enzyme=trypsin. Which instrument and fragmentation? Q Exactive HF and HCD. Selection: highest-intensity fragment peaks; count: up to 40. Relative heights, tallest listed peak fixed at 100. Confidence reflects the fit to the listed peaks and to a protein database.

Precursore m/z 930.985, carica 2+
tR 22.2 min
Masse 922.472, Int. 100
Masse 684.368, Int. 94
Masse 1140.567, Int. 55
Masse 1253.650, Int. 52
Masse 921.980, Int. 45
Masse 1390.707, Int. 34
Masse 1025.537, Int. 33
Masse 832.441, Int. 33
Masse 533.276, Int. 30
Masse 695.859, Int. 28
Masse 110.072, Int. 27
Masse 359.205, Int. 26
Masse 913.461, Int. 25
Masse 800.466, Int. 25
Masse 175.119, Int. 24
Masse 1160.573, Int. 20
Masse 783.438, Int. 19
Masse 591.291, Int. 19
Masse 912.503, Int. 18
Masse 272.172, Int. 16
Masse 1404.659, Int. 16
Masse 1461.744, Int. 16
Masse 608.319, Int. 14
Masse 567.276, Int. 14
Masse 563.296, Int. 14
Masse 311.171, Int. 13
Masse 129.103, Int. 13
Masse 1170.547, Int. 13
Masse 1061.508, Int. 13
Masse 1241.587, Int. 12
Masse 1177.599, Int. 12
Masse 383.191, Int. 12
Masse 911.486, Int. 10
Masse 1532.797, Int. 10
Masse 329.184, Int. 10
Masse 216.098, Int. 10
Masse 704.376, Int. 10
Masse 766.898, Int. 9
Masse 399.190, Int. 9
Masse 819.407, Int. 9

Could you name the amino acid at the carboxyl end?
That is arginine (R).

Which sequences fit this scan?
1. QSIAAHLDNQVPVESPR (prob. 0.99)

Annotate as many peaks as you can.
{"Imm-H": 110.07, "y1": 175.12, "b2": 216.10, "y2": 272.17, "b3-H2O": 311.17, "b3": 329.18, "y3": 359.21, "b4-NH3": 383.19, "b6-NH3": 591.29, "b6": 608.32, "y6": 684.37, "y12++": 695.86, "b7-NH3": 704.38, "y14++": 766.90, "y7": 783.44, "b8-NH3": 819.41, "p-H2O++": 921.98, "p-NH3++": 922.47, "y9": 1025.54, "b10-NH3": 1061.51, "y10": 1140.57, "b11-NH3": 1160.57, "b11": 1177.60, "y11": 1253.65, "y12": 1390.71, "y13": 1461.74, "y14": 1532.80}

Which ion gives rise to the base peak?
It is p-NH3++ at m/z 922.472: the whole peptide after loss of ammonia.

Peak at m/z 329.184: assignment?
The ion observed at m/z 329.184 is b3. It represents the first 3 residues (QSI), charge 1+.